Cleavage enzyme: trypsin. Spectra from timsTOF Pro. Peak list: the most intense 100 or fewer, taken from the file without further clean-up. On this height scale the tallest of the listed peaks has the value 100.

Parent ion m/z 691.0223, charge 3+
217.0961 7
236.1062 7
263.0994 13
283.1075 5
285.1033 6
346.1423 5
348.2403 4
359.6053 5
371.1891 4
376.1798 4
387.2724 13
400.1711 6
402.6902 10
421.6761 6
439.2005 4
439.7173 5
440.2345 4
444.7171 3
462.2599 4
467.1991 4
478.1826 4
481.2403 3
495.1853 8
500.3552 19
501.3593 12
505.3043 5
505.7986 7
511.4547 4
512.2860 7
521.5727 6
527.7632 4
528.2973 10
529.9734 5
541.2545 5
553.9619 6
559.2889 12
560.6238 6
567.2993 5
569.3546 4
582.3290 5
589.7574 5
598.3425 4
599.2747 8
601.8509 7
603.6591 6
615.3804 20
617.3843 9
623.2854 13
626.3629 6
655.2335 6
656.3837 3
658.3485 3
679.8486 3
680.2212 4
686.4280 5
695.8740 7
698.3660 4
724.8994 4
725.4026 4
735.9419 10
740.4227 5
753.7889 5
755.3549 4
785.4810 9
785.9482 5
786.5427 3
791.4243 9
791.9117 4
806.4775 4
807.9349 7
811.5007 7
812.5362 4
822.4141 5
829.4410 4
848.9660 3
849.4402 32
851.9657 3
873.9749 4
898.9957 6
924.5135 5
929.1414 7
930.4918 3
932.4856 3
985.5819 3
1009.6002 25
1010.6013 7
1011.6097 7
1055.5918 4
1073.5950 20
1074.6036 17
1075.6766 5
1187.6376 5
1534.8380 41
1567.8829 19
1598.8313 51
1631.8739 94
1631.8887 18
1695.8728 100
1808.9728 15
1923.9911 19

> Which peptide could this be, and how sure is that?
{"FDLPSM(+15.99)YKPTM(+15.99)LDLVLR": "99%"}

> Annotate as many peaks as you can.
* 263.0994 = b2
* 346.1423 = PTM(+15.99) internal
* 376.1798 = b3
* 387.2724 = y3
* 439.2005 = M(+15.99)YK internal
* 500.3552 = y4
* 501.3593 = y4 M+1
* 528.2973 = y9-18^2
* 603.6591 = y15^3
* 615.3804 = y5
* 623.2854 = PSM(+15.99)YK internal
* 811.5007 = y7-64
* 1009.6002 = y9-64
* 1010.6013 = y9-64 M+1
* 1011.6097 = y9-64 M+2
* 1055.5918 = y9-18
* 1073.5950 = y9
* 1074.6036 = y9 M+1
* 1598.8313 = y13
* 1631.8739 = y14-64
* 1695.8728 = y14
* 1808.9728 = y15
* 1923.9911 = y16